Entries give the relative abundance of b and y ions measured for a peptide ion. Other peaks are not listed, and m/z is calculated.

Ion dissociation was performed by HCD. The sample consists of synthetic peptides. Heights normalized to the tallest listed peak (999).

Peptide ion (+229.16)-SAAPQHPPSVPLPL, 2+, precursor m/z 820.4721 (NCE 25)
229.155 320 y2
317.202 20 b1
342.239 20 y3
388.239 30 b2
439.292 130 y4
459.276 100 b3
459.753 40 b7^2
538.360 20 y5
551.796 50 b9^2
601.330 440 b10^2
649.856 20 b11^2
684.388 50 b5
706.398 999 b12^2
722.445 30 y7
754.925 40 b13^2
819.497 529 y8
821.447 739 b6
918.500 20 b7
956.556 30 y9
1181.668 30 y11
1201.653 190 b10
1411.790 50 b12

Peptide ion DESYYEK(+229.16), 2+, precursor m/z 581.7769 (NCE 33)
245.077 470 b2
332.109 280 b3
376.276 480 y1
416.226 20 y4^2
495.172 20 b4
505.318 749 y2
668.382 999 y3
831.445 190 y4
918.477 180 y5

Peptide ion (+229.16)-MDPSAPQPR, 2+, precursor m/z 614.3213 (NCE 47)
175.119 239 y1
272.172 323 y2
361.211 260 b1
400.230 21 y3
476.238 978 b2
497.283 198 y4
568.320 73 y5
573.290 42 b3
655.352 42 y6
660.322 239 b4
731.360 229 b5
752.405 999 y7

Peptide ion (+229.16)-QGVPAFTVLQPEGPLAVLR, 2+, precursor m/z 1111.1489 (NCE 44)
175.119 180 y1
288.203 30 y2
358.229 519 b1
415.250 999 b2
458.309 30 y4
514.319 450 b3
611.371 40 b4
668.445 40 y6
682.409 90 b5
725.467 290 y7
829.477 60 b6
854.509 20 y8
930.525 70 b7
951.562 160 y9
1029.593 40 b8
1079.621 40 y10
1142.677 20 b9
1192.705 60 y11
1291.773 40 y12
1392.821 30 y13
1539.889 20 y14
1610.927 10 y15
1707.979 110 y16
1864.069 10 y18

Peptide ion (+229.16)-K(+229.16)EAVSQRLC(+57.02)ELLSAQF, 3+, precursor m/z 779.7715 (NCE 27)
166.086 231 y1
294.145 346 y2
365.182 77 y3
394.258 38 b3^2
443.792 77 b4^2
452.214 77 y4
685.930 38 b8^2
765.945 38 b9^2
830.466 192 b10^2
887.008 423 b11^2
943.550 884 b12^2
987.066 692 b13^2
1022.585 999 b14^2
1086.614 269 b15^2

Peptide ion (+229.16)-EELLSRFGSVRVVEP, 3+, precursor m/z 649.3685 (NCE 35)
116.071 999 y1
359.213 218 b1
479.282 593 b6^2
488.255 531 b2
552.816 94 b7^2
573.325 125 y10^2
581.327 62 b8^2
599.351 62 y5
601.339 874 b3
616.841 62 y11^2
624.843 218 b9^2
673.383 94 y12^2
674.377 187 b10^2
698.420 62 y6
714.424 406 b4
729.925 500 y13^2
752.428 62 b11^2
785.452 125 y7
794.446 624 y14^2
801.456 156 b5
801.962 62 b12^2
842.473 343 y8
989.541 500 y9

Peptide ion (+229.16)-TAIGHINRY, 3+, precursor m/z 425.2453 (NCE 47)
182.081 20 y1
331.218 629 b1
338.182 30 y2
351.688 10 y5^2
402.255 999 b2
452.225 120 y3
515.339 190 b3
565.309 180 y4
572.361 200 b4
702.368 20 y5
709.419 10 b5
759.390 30 y6

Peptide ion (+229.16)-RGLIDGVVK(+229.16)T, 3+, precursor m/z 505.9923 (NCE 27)
392.748 999 b5^2
470.793 222 b7^2
477.323 222 y2
520.327 111 b8^2
576.392 222 y3
732.482 444 y5

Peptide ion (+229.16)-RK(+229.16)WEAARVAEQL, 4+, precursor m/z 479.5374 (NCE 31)
132.102 200 y1
248.515 20 b2^3
260.160 10 y2
353.555 90 b4^3
377.234 20 b5^3
452.947 50 b7^3
485.970 10 b8^3
509.649 70 b9^3
529.829 20 b4^2
552.663 869 b10^3
595.349 999 b11^3
857.484 10 y8

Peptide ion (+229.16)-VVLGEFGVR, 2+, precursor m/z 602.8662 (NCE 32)
175.119 559 y1
274.187 20 y2
329.239 699 b1
331.209 30 y3
428.307 420 b2
478.277 819 y4
541.391 290 b3
598.413 140 b4
607.320 40 y5
664.341 280 y6
727.455 999 b5
777.425 380 y7
874.524 210 b6
876.494 889 y8
931.545 659 b7
1030.613 280 b8

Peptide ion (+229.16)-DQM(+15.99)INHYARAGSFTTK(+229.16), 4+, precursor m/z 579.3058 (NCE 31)
239.165 42 y2^2
289.689 42 y3^2
345.197 127 b1
376.276 366 y1
458.898 28 b9^3
473.256 253 b2
477.323 464 y2
489.935 310 y11^3
492.742 141 b6^2
527.949 155 y12^3
530.595 70 b12^3
548.819 42 y8^2
565.644 56 y13^3
574.274 98 b7^2
578.371 281 y3
584.338 549 y9^2
613.300 113 b14^3
620.291 310 b3
657.342 84 y15^3
665.869 999 y10^2
725.440 56 y4
733.375 127 b4
734.399 689 y11^2
791.420 563 y12^2
795.388 84 b12^2
847.418 197 b5
847.962 56 y13^2
868.922 84 b13^2
940.530 28 y7

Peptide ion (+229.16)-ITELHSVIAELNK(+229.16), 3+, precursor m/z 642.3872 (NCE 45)
343.254 130 b1
376.276 170 y1
412.247 290 b5^2
444.302 120 b2
455.763 260 b6^2
490.319 210 y2
505.298 20 b7^2
573.345 999 b3
603.403 130 y3
686.429 919 b4
732.445 80 y4
803.482 120 y5
823.488 20 b5
910.520 10 b6
916.567 40 y6